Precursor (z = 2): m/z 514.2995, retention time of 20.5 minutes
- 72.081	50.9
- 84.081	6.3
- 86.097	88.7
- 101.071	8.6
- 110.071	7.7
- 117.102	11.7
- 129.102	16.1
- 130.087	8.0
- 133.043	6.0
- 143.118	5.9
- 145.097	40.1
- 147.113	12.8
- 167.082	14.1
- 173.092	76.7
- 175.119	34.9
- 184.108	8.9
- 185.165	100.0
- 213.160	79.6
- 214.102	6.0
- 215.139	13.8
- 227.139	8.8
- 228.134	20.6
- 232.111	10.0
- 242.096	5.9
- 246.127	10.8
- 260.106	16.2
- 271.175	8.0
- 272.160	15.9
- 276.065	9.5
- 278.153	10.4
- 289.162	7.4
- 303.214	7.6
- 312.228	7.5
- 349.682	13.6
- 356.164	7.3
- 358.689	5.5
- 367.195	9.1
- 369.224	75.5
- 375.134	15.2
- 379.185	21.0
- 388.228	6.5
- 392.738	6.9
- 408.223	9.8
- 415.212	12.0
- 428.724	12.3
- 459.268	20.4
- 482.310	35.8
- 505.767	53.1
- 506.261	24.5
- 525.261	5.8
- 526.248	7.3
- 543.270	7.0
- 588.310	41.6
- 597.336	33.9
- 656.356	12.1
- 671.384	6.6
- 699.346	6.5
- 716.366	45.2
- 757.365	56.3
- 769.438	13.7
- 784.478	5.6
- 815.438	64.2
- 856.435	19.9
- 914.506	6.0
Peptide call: IVVQEAVNR [0.99]
Mass error: +2.2 ppm; Backbone bonds with an ion: 8 of 8; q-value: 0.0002; Protein: Uncharacterized protein (PSYICH_LOCUS9767, A0A9P0D0B8)
Fragment annotation:
175.119: y1+
289.162: y2+
388.228: y3+
459.268: y4+
588.310: y5+
716.366: y6+
358.689: y6++
815.438: y7+
408.223: y7++
914.506: y8+
213.160: b2+
312.228: b3+
699.346: y6-NH3+
349.682: y6-H2O++
185.165: a2+
228.134: int(VQ)
72.081: imm V
86.097: imm L/I
101.071: imm Q
Further peaks fit a co-eluting peptide: TAVC(cam)DIPPR, charge 2, m/z 514.76; its peaks: b2+ 173.092, b3+ 272.160, y3+ 369.224, y4+ 482.310, y5+ 597.336, y6+ 757.365, y7+ 856.435

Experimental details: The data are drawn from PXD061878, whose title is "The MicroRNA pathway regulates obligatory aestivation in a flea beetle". The sample is from Psylliodes chrysocephalus. The sample: material: whole body, adult females (pool of 4). Proteolysis: trypsin. Which instrument and fragmentation? Q Exactive and HCD.